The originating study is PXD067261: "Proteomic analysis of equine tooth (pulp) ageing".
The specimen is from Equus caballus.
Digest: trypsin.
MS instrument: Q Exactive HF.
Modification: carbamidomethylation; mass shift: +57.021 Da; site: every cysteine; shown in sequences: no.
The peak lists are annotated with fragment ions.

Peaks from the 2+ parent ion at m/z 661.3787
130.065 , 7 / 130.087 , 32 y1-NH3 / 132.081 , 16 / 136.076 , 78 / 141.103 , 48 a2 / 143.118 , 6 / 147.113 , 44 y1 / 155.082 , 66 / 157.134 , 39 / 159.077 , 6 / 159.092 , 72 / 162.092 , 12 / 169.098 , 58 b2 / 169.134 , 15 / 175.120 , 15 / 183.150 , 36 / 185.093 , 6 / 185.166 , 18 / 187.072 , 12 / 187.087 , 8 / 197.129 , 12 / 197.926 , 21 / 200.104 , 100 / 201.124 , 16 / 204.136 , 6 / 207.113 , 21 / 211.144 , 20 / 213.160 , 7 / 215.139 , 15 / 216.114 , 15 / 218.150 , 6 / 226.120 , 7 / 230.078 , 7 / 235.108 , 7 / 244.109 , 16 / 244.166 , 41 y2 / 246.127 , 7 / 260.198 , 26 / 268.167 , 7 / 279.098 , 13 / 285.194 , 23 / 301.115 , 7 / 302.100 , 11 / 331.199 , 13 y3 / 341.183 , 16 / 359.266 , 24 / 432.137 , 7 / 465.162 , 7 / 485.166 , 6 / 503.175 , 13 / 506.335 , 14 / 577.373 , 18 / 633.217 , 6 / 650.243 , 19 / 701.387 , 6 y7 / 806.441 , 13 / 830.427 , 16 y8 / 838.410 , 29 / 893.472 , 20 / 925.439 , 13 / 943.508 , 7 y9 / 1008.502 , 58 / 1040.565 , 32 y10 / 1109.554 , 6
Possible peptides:
1) APLPLEGVDVSPK | 0.90
PTMs: none
Calculated mass: 1320.7289 Da
Share of listed intensity explained: 22%
Organism: Equus caballus
Measured neutral mass: 1320.743 Da